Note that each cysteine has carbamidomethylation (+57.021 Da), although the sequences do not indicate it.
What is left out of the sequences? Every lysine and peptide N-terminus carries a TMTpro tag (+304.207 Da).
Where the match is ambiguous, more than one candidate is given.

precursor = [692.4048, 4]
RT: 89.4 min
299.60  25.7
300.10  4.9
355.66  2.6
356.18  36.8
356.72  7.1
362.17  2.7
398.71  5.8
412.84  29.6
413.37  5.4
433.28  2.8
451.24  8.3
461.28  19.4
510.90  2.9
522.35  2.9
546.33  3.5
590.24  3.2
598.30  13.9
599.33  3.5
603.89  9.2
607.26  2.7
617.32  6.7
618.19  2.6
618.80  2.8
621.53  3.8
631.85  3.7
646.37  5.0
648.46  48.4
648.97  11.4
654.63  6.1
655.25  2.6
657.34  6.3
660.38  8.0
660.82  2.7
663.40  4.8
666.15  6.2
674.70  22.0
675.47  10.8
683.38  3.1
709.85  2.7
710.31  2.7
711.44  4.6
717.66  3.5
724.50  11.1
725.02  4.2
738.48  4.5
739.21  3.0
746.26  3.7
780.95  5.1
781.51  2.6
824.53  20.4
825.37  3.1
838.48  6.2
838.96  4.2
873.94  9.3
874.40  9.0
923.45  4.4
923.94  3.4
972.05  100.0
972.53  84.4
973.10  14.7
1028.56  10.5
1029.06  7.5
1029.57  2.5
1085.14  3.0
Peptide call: GVHLLPVADLVGLKEPDETR
Chance of being right: 99%
Chemical formula: C112[13C]14H210N28[15N]4O36
Error: -1.3 ppm
Cleavages seen: 12 of 19
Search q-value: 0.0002
Species: Streptomyces formicae
Observed mass: 2765.590 Da
Stretches of unproven order: P6-V7, V11-G12, L13-K14, P16-R20
Ion assignments: 299.60 b3^2+, 356.18 b4^2+, 362.17 b1, 412.84 b5^2+, 433.28 a2, 461.28 b2, 598.30 b3, 603.89 b9^2+, 617.32 y5, 618.19 y5 isotope, 648.46 y15^3+, 660.38 b10^2+, 674.70 b14^3+ or y9^2+, 711.44 b4, 724.50 y10^2+, 738.48 b12^2+, 746.26 y6, 780.95 y11^2+, 824.53 b5, 825.37 b5 isotope, 838.48 y12^2+, 873.94 y13^2+, 972.05 y15^2+, 1028.56 y16^2+, 1085.14 y17^2+

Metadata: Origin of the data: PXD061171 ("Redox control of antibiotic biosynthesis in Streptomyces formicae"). The sample under study is from Streptomyces formicae. Conditions of this sample: material: whole-cell biomass; medium: SFM agar; time: 5 days growth. Protein digestion was performed with trypsin. Fragmentation was carried out by CID, with Orbitrap Eclipse as the instrument. Fragment m/z values are accurate only to about 0.5.